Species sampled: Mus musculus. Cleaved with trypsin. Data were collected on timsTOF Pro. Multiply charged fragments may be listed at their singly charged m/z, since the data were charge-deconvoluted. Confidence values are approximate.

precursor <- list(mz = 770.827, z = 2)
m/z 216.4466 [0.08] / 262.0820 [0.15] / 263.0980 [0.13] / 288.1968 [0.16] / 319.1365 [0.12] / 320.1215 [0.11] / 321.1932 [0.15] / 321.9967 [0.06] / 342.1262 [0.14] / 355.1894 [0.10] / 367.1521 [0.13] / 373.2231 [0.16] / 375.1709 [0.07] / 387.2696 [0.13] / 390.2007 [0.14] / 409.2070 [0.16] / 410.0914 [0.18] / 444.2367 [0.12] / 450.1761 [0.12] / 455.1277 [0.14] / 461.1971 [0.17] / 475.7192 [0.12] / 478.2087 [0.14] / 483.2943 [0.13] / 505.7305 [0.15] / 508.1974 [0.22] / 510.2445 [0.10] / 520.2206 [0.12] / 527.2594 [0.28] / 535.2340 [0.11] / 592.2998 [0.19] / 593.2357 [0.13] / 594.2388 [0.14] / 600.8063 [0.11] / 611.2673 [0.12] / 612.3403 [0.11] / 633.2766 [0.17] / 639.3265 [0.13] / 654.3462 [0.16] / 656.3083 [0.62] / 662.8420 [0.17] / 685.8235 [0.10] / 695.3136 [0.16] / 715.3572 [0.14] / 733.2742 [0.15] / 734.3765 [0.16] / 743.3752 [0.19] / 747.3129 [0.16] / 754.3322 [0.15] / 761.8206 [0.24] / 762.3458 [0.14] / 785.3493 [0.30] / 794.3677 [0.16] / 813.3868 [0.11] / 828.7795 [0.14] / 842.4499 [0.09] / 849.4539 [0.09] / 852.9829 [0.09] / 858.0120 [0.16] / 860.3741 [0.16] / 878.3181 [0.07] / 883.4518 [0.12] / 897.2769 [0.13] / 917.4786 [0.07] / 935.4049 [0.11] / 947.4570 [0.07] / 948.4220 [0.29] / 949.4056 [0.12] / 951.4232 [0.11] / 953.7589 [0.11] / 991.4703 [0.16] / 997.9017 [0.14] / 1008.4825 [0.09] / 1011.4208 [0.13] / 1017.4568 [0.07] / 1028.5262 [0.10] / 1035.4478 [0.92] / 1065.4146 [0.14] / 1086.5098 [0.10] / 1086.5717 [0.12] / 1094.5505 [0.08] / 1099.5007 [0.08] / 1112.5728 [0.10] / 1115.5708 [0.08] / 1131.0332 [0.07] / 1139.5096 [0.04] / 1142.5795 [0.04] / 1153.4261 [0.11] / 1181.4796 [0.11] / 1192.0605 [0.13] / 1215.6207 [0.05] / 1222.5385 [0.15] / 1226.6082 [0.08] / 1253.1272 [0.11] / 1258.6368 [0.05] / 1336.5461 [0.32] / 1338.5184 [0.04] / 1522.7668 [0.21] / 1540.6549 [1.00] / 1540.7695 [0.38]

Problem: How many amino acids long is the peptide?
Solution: Peptide length = 13 residues.

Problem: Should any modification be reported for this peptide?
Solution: None to report.

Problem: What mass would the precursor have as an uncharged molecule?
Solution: The value is 1539.639 Da, the product of (m/z − 1.00728) and 2.

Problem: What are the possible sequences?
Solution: GFDWSYEEHGSAR (99%)

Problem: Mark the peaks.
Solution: 1035.45 y9; 656.31 y6; 1336.55 y11; 785.35 y7; 948.42 y8; 527.26 y5; 761.82 p-H2O^2; 593.24 b5; 611.27 y10^2; 320.12 b3; 510.24 y5-NH3

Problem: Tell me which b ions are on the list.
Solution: b3 and b5.

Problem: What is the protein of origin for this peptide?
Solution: Negative elongation factor E (Nelfe, P19426), residues 165 to 177.

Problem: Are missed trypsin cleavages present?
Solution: Missed cleavages: none.